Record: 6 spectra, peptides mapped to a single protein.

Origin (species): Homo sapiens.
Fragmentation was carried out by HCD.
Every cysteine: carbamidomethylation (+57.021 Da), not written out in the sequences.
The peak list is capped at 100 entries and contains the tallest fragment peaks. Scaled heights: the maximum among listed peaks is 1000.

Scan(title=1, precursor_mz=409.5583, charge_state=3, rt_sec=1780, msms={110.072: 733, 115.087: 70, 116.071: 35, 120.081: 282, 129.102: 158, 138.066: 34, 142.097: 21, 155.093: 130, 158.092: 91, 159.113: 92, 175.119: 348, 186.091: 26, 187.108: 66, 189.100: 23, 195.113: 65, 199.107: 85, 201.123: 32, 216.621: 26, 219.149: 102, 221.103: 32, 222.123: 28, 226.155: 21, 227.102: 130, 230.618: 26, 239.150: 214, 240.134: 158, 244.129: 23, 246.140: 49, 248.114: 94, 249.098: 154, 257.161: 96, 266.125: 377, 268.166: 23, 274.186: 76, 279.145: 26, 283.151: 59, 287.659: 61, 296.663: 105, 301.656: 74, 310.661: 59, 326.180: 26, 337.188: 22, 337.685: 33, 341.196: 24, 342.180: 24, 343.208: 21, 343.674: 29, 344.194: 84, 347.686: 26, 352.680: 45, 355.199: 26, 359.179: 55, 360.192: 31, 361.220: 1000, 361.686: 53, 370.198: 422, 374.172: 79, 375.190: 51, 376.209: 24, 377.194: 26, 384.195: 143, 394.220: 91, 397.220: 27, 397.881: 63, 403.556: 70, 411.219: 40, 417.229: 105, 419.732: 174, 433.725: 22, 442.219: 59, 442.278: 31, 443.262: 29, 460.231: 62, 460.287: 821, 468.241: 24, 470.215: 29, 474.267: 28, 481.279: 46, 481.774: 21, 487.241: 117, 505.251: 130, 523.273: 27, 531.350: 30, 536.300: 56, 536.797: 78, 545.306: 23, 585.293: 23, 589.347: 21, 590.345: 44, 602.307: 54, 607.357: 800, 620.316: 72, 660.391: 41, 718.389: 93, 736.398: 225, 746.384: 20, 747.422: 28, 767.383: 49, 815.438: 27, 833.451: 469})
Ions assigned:
| m/z | ion |
|---|---|
| 175.12 | y(1) +R |
| 274.19 | y(2) +V |
| 361.22 | y(3) +S |
| 460.29 | y(4) +V |
| 607.36 | y(5) +F |
| 736.40 | y(6) +E |
| 833.45 | y(7) +P |
| 417.23 | y(7)++ |
| 481.28 | y(8)++ +K |
| 545.31 | y(9)++ +Q |
| 266.13 | b(2) +HQ |
| 394.22 | b(3) +K |
| 246.14 | b(4)++ +P |
| 620.32 | b(5) +E |
| 310.66 | b(5)++ |
| 767.38 | b(6) +F |
| 384.20 | b(6)++ |
| 433.73 | b(7)++ +V |
| 158.09 | y(1)-NH3 |
| 257.16 | y(2)-NH3 |
| 343.21 | y(3)-H2O |
| 344.19 | y(3)-NH3 |
| 442.28 | y(4)-H2O |
| 443.26 | y(4)-NH3 |
| 589.35 | y(5)-H2O |
| 718.39 | y(6)-H2O |
| 360.19 | y(6)-NH3++ |
| 815.44 | y(7)-H2O |
| 536.30 | y(9)-H2O++ |
| 536.80 | y(9)-NH3++ |
| 248.11 | b(2)-H2O |
| 249.10 | b(2)-NH3 |
| 376.21 | b(3)-H2O |
| 377.19 | b(3)-NH3 |
| 189.10 | b(3)-NH3++ |
| 602.31 | b(5)-H2O |
| 301.66 | b(5)-H2O++ |
| 375.19 | b(6)-H2O++ |
| 468.24 | b(8)-H2O++ |
| 403.56 | precursor-H2O+++ |
| 159.11 | int. VS-CO |
| 187.11 | int. VS |
| 199.11 | int. PE-CO |
| 226.16 | int. KP |
| 227.10 | int. PE |
| 337.19 | int. KPE-H2O |
| 355.20 | int. KPE |
| 374.17 | int. PEF |
| 110.07 | imm. H |
| 120.08 | imm. F |
Proposed peptide: HQKPEFVSVR 0.99

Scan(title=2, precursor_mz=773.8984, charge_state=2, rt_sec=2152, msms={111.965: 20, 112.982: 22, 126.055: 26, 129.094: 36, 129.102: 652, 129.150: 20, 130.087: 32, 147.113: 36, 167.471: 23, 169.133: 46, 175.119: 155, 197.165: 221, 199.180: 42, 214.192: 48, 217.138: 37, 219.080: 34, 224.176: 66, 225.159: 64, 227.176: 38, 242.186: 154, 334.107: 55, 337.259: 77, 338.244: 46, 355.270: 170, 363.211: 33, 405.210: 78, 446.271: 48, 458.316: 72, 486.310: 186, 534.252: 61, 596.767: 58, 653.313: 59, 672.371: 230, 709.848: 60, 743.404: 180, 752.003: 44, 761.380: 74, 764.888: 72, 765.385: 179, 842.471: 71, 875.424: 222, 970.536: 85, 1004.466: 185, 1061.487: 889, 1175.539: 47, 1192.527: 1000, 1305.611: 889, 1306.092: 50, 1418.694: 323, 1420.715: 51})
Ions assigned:
| m/z | ion |
|---|---|
| 175.12 | y(1) +R |
| 405.21 | y(3) +TE |
| 534.25 | y(4) +E |
| 761.38 | y(6) +NL |
| 875.42 | y(7) +N |
| 1004.47 | y(8) +E |
| 1061.49 | y(9) +G |
| 1192.53 | y(10) +M |
| 596.77 | y(10)++ |
| 1305.61 | y(11) +L |
| 653.31 | y(11)++ |
| 1418.69 | y(12) +L |
| 709.85 | y(12)++ |
| 242.19 | b(2) +KL |
| 355.27 | b(3) +L |
| 486.31 | b(4) +M |
| 672.37 | b(6) +GE |
| 224.18 | b(2)-H2O |
| 225.16 | b(2)-NH3 |
| 337.26 | b(3)-H2O |
| 338.24 | b(3)-NH3 |
| 214.19 | a(2) |
| 458.32 | a(4) |
| 764.89 | precursor-H2O++ |
| 765.39 | precursor-NH3++ |
| 199.18 | int. LL-CO |
| 227.18 | int. LL |
Proposed peptide: KLLMGENNLETER 0.99

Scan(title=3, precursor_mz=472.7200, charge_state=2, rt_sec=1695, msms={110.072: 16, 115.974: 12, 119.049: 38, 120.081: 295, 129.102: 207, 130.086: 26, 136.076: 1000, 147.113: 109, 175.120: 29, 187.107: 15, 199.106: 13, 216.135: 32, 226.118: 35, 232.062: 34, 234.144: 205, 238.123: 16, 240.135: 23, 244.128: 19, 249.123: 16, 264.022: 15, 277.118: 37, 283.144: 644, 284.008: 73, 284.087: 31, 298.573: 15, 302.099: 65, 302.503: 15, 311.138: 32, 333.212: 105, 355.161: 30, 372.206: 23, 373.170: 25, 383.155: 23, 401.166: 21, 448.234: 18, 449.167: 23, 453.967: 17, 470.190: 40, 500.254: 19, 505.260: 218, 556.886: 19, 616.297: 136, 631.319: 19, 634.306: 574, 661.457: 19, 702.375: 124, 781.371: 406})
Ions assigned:
| m/z | ion |
|---|---|
| 147.11 | y(1) +K |
| 234.14 | y(2) +S |
| 333.21 | y(3) +V |
| 448.23 | y(4) +D |
| 505.26 | y(5) +G |
| 634.31 | y(6) +E |
| 781.37 | y(7) +F |
| 311.14 | b(2) +YF |
| 129.10 | y(1)-H2O |
| 130.09 | y(1)-NH3 |
| 216.14 | y(2)-H2O |
| 244.13 | y(5)-H2O++ |
| 616.30 | y(6)-H2O |
| 283.14 | a(2) |
| 187.11 | int. VS |
| 249.12 | int. FE-CO |
| 277.12 | int. FE |
| 284.09 | int. EGD-H2O |
| 302.10 | int. EGD |
| 401.17 | int. EGDV |
| 449.17 | int. FEGD |
| 120.08 | imm. F |
| 136.08 | imm. Y |
Proposed peptide: YFEGDVSK 0.99

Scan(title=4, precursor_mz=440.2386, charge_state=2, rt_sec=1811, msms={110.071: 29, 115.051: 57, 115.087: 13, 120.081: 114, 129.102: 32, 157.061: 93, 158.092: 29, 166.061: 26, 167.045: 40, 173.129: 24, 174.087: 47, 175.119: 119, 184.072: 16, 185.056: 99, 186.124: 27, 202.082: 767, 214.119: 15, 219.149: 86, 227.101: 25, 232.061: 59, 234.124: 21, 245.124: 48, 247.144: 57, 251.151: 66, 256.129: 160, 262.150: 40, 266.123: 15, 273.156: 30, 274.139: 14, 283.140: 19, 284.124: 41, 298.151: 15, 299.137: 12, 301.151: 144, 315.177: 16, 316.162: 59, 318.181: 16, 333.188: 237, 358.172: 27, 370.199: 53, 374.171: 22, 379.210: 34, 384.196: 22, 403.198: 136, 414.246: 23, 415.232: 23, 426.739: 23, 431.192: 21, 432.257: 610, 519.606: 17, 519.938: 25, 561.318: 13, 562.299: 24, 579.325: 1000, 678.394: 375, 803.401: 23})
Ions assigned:
| m/z | ion |
|---|---|
| 175.12 | y(1) +R |
| 262.15 | y(2) +S |
| 333.19 | y(3) +A |
| 432.26 | y(4) +V |
| 579.33 | y(5) +F |
| 678.39 | y(6) +V |
| 202.08 | b(2) +SN |
| 301.15 | b(3) +V |
| 158.09 | y(1)-NH3 |
| 245.12 | y(2)-NH3 |
| 315.18 | y(3)-H2O |
| 316.16 | y(3)-NH3 |
| 414.25 | y(4)-H2O |
| 415.23 | y(4)-NH3 |
| 561.32 | y(5)-H2O |
| 562.30 | y(5)-NH3 |
| 184.07 | b(2)-H2O |
| 185.06 | b(2)-NH3 |
| 283.14 | b(3)-H2O |
| 284.12 | b(3)-NH3 |
| 431.19 | b(4)-NH3 |
| 174.09 | a(2) |
| 273.16 | a(3) |
| 186.12 | int. NV-CO |
| 214.12 | int. NV |
| 219.15 | int. VF-CO |
| 247.14 | int. VF |
| 318.18 | int. FVA |
| 120.08 | imm. F |
Proposed peptide: SNVFVASR 0.99

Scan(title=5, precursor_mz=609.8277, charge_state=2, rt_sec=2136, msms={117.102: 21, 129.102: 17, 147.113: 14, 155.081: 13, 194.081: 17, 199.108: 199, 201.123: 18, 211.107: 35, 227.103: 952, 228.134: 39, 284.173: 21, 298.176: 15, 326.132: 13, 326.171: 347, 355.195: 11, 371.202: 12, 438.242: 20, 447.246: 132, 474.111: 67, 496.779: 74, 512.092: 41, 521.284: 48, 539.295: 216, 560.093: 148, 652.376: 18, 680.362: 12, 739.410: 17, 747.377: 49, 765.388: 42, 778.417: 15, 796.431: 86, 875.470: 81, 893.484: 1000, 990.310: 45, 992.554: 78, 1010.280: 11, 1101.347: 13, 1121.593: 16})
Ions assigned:
| m/z | ion |
|---|---|
| 147.11 | y(1) +K |
| 284.17 | y(2) +H |
| 371.20 | y(3) +S |
| 539.30 | y(5) +PA |
| 652.38 | y(6) +L |
| 739.41 | y(7) +S |
| 796.43 | y(8) +G |
| 893.48 | y(9) +P |
| 447.25 | y(9)++ |
| 992.55 | y(10) +V |
| 496.78 | y(10)++ |
| 1121.59 | y(11) +E |
| 227.10 | b(2) +PE |
| 326.17 | b(3) +V |
| 680.36 | b(7) |
| 129.10 | y(1)-H2O |
| 521.28 | y(5)-H2O |
| 778.42 | y(8)-H2O |
| 875.47 | y(9)-H2O |
| 438.24 | y(9)-H2O++ |
| 199.11 | a(2) |
| 298.18 | a(3) |
| 155.08 | int. PG |
| 201.12 | int. SL |
| 355.20 | int. PGSL |
Proposed peptide: PEVPGSLPASHK 0.99

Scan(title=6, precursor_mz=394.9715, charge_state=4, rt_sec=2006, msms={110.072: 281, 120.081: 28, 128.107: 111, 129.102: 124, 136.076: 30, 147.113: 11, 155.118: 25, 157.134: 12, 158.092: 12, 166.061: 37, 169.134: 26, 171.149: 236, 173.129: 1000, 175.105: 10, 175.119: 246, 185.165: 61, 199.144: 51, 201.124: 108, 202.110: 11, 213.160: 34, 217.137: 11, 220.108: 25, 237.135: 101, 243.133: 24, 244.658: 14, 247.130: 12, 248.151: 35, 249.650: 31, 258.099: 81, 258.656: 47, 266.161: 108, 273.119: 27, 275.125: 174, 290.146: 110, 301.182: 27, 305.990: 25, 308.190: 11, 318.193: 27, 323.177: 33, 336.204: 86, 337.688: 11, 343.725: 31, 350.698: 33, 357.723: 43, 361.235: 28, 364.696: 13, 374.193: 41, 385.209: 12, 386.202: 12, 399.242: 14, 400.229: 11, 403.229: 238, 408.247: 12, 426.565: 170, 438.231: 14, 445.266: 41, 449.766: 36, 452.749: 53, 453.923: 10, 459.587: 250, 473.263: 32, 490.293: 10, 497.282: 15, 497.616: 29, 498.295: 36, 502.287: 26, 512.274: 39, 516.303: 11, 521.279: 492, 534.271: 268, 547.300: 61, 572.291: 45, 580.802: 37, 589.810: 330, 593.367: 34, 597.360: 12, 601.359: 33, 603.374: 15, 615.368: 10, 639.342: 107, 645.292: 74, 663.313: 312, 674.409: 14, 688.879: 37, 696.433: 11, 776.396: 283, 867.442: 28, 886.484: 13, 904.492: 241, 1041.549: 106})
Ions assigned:
| m/z | ion |
|---|---|
| 175.12 | y(1) +R |
| 290.15 | y(2) +D |
| 403.23 | y(3) +L |
| 534.27 | y(4) +M |
| 663.31 | y(5) +E |
| 776.40 | y(6) +I |
| 904.49 | y(7) +K |
| 452.75 | y(7)++ |
| 1041.55 | y(8) +H |
| 521.28 | y(8)++ |
| 589.81 | y(9)++ +H |
| 639.34 | y(10)++ +V |
| 426.57 | y(10)+++ |
| 688.88 | y(11)++ +V |
| 459.59 | y(11)+++ |
| 497.28 | y(12)+++ +I |
| 201.12 | b(2) +SI |
| 158.09 | y(1)-NH3 |
| 273.12 | y(2)-NH3 |
| 386.20 | y(3)-NH3 |
| 886.48 | y(7)-H2O |
| 512.27 | y(8)-H2O++ |
| 580.80 | y(9)-H2O++ |
| 173.13 | a(2) |
| 171.15 | int. VV-CO |
| 185.17 | int. IV-CO |
| 199.14 | int. VV |
| 213.16 | int. IV |
| 237.14 | int. VH |
| 243.13 | int. IE |
| 247.13 | int. HH-CO |
| 266.16 | int. HK |
| 275.13 | int. HH |
| 336.20 | int. VVH |
| 374.19 | int. VHH |
| 473.26 | int. VVHH |
| 502.29 | int. VHHK |
| 516.30 | int. HHKI |
| 110.07 | imm. H |
Proposed peptide: SIVVHHKIEMLDR 0.99

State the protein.
Beta-1,3-galactosyl-O-glycosyl-glycoprotein beta-1,6-N-acetylglucosaminyltransferase (GCNT1, Q02742).

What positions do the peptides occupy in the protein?
HQKPEFVSVR (35-44), SIVVHHKIEMLDR (126-138), SNVFVASR (174-181), KLLMGENNLETER (234-246), PEVPGSLPASHK (330-341), YFEGDVSK (358-365).

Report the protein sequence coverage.
Coverage 15% (64/428 residues).